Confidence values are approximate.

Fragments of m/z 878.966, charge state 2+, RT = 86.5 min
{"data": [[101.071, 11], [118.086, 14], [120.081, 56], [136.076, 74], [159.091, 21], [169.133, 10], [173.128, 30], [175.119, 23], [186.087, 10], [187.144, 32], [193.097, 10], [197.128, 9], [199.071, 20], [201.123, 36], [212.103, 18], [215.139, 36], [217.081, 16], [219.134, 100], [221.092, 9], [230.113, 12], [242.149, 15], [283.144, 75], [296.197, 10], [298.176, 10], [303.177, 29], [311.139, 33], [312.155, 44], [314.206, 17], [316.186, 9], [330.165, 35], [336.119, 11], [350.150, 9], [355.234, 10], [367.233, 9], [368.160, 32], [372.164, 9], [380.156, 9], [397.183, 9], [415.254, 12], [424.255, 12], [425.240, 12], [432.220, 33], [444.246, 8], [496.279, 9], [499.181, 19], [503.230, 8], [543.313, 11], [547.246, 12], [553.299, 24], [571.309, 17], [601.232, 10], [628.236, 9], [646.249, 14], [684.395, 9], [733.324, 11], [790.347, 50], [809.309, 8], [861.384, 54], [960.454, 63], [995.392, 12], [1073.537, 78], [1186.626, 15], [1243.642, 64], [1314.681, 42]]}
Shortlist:
1) ESLLAGIIVAGWDEQR (99%)
Modifications: none; Elemental formula: C78H125N21O25; Share of listed intensity explained: 53%; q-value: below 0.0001; Organism: Drosophila melanogaster; Stretches of unproven order: E1-S2
Fragment annotation:
imm Q	101.071
imm W	159.091
internal SL-CO	173.128
y1	175.119
b2-H2O	199.071
internal SL	201.123
b2	217.081
internal LAG	242.149
internal SLL-H2O	296.197
y2	303.177
b3-H2O	312.155
internal SLL	314.206
b3	330.165
internal LLAG	355.234
b4-H2O	425.240
y3	432.220
b5-H2O	496.279
a6	543.313
y4	547.246
b6-H2O	553.299
b6	571.309
b7	684.395
y5	733.324
y6	790.347
y7	861.384
y8	960.454
y9	1073.537
y10	1186.626
y11	1243.642
y12	1314.681

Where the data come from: The sample analysed here came from Drosophila melanogaster. Cleavage enzyme: trypsin. The peptide ions were fragmented by HCD; the mass spectrometer was Q Exactive.